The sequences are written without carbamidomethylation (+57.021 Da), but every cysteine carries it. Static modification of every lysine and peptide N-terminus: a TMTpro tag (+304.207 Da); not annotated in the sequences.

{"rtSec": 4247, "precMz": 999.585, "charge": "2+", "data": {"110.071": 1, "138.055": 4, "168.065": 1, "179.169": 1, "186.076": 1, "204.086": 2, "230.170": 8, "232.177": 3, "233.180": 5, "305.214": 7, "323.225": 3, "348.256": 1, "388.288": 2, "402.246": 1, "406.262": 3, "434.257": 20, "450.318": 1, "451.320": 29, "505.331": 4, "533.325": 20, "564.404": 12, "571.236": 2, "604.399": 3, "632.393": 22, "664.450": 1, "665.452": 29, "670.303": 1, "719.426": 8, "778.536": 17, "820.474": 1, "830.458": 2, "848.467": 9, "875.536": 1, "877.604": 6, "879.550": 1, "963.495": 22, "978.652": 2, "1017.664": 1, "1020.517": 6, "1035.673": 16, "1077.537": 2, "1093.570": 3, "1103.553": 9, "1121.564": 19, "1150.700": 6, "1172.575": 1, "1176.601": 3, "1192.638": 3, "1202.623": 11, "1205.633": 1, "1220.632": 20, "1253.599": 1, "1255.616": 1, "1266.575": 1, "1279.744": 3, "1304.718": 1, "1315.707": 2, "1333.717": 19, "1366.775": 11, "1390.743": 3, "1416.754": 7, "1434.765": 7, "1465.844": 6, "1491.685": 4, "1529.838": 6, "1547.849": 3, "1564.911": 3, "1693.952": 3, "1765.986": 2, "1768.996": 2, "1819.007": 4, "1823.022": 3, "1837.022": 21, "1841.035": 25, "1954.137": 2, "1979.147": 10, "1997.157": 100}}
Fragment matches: 451.320 y1; 564.404 y2; 665.452 y3; 778.536 y4; 877.604 y5; 978.652 y6; 1035.673 y7; 1150.700 y8; 1279.744 y9; 1366.775 y10; 1465.844 y11; 1564.911 y12; 434.257 b1; 533.325 b2; 632.393 b3; 719.426 b4; 848.467 b5; 963.495 b6; 1020.517 b7; 1121.564 b8; 1220.632 b9; 1333.717 b10; 1434.765 b11; 1547.849 b12; 1017.664 y7-H2O; 830.458 b5-H2O; 1103.553 b8-H2O; 1202.623 b9-H2O; 1315.707 b10-H2O; 1416.754 b11-H2O; 1529.838 b12-H2O; 406.262 a1; 505.331 a2; 604.399 a3; 820.474 a5; 1093.570 a8; 1192.638 a9; 305.214 intact tag
First choice: EVVSEDGTVITIK - near certain
Modified residues: only the fixed ones
Formula: C76[13C]14H154N16[15N]4O29
Calculated mass: 1997.1542 Da
Intensity explained: 62%
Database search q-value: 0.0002
Order not fixed by the main ion series: none

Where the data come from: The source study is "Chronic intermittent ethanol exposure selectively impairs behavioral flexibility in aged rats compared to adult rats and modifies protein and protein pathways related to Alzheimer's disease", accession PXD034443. Sample species: Rattus norvegicus. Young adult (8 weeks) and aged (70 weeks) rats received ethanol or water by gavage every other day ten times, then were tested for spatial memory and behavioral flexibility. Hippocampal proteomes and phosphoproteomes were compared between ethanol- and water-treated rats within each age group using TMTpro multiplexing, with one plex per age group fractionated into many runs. Sample details: material: hippocampus; time: aged (70 weeks old at start); tmt mix: ethanol gavage and water gavage rats; fraction: 20. Proteolytic enzyme: trypsin. The experiment used Q Exactive HF as its mass spectrometer.